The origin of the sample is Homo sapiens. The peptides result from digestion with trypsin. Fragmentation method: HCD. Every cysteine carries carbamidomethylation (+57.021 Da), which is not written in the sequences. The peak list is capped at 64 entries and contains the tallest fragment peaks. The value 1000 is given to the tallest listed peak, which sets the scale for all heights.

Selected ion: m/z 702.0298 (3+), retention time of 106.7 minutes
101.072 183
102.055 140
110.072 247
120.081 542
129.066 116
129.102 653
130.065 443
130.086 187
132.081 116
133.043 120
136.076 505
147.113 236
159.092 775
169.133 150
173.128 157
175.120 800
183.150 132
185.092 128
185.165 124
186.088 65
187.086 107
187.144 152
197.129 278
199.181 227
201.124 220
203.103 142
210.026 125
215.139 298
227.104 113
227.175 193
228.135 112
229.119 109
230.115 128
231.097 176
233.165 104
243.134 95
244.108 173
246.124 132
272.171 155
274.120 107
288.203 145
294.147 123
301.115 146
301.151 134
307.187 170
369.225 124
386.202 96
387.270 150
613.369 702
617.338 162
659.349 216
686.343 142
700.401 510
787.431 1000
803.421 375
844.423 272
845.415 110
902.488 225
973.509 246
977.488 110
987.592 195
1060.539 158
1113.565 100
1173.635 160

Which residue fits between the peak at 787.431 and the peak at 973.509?
The difference is 186.078, which corresponds to tryptophan (W), residue mass 186.079.

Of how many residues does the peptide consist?
The peptide is 19 residues long.

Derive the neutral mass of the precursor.
Using (m/z − 1.00728) × 3, the mass is 2103.068 Da.

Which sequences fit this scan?
KSPVGM(ox)LDLSSWSSPEVLR
How sure: 0.99
Competing matches: -

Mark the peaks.
102.055 [immonium E], 159.092 [immonium W], 175.120 [y1], 288.203 [y2], 307.187 [y5²⁺], 387.270 [y3], 613.369 [y5], 700.401 [y6], 787.431 [y7], 844.423 [b8], 973.509 [y8], 1060.539 [y9], 1113.565 [b11-H2O]

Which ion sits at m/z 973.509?
The ion y8 gives the peak at m/z 973.509; it corresponds to the last 8 residues (WSSPEVLR), charge 1+.

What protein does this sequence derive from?
Pericentrin (PCNT, O95613), residues 2213 to 2231.